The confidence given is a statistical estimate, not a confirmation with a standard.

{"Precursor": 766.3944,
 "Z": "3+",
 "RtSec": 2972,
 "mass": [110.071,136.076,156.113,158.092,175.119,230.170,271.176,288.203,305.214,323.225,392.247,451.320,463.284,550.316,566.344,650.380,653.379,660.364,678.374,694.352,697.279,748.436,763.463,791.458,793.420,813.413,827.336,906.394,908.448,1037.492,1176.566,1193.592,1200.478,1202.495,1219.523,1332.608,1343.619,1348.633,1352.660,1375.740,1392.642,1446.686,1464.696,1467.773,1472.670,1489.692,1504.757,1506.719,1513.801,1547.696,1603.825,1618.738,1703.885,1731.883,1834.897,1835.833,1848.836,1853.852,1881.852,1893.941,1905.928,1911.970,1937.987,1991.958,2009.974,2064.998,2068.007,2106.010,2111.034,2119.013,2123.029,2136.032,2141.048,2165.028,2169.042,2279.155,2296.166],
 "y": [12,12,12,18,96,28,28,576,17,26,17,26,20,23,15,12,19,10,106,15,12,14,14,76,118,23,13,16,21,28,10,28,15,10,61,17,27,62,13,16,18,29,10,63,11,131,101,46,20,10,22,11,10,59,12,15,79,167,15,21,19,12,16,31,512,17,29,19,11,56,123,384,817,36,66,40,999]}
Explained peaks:
175.119,y1 +R
288.203,y2 +L
694.352,y5 +QYD
793.420,y6 +V
908.448,y7 +D
1037.492,y8 +E
1193.592,y9 +R
1506.719,y12 +PSE
1834.897,y15 +SQI
1905.928,y16 +A
392.247,b1 +[+304.2071]-S
463.284,b2 +A
550.316,b3 +S
678.374,b4 +Q
791.458,b5 +I
1504.757,b11
1603.825,b12 +V
1731.883,b13 +Q
2009.974,b15 +YD
158.092,y1-NH3
271.176,y2-NH3
1176.566,y9-NH3
1392.642,y11-NH3
1489.692,y12-NH3
660.364,b4-H2O
1991.958,b15-H2O
650.380,a4
763.463,a5
1703.885,a13
136.076,imm. Y
305.214,intact tag
Peptide candidates:
#1 [+304.2071]-SASQIPSEREDVQYDLR: very high
Calculated mass: 2296.1620 Da
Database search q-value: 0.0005
Taxon: Rattus norvegicus
Termini: one end was not made by the enzyme
Stretches of unproven order: P6-E8, Y14-D15

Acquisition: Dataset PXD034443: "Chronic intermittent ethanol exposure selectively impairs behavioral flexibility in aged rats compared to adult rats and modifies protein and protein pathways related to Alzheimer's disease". Material from Rattus norvegicus was analysed. Cleavage enzyme: trypsin. Instrument | Q Exactive HF.